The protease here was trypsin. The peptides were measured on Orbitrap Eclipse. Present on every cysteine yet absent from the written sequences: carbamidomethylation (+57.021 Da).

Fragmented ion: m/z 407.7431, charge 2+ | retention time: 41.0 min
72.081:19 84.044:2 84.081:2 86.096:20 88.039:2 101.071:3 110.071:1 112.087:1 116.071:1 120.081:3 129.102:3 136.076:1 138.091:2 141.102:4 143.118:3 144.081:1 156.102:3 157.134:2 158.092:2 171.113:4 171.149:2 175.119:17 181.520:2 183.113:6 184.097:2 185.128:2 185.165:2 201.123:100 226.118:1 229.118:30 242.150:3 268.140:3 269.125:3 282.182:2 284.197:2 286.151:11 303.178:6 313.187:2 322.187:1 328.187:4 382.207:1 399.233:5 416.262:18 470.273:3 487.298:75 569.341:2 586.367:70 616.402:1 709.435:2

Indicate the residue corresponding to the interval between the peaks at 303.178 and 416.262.
The gap comes to 113.084. The residue that fits is leucine or isoleucine (L/I), residue mass 113.084.

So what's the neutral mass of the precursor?
The expression (m/z − 1.00728) × 2 evaluates to 813.472 Da.

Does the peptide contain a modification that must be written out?
No modifications to list.

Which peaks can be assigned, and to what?
175.12 [y1 +R]; 303.18 [y2 +Q]; 416.26 [y3 +L]; 487.30 [y4 +A]; 586.37 [y5 +V]; 229.12 [b2 +DL]; 328.19 [b3 +V]; 158.09 [y1-17]; 286.15 [y2-17]; 470.27 [y4-17]; 569.34 [y5-17]; 88.04 [a1]; 201.12 [a2]; 399.23 [precursor-17^2+]; 143.12 [int(VA-28)]; 157.13 [int(AL-28)]; 171.11 [int(VA)]; 185.13 [int(AL)]; 242.15 [int(LQ)]; 284.20 [int(LVA)]; 313.19 [int(ALQ)]; 72.08 [immonium V]; 84.04 [immonium Q-17]; 86.10 [immonium L/I]; 101.07 [immonium Q]; 112.09 [immonium R-17]

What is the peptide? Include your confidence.
DLVALQR (99%)

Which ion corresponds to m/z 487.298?
For m/z 487.298, the assignment is y4: the last 4 residues (ALQR), charge 1+.

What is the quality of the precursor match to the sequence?
The deviation from the calculated m/z of 407.7427 is +1.0 ppm.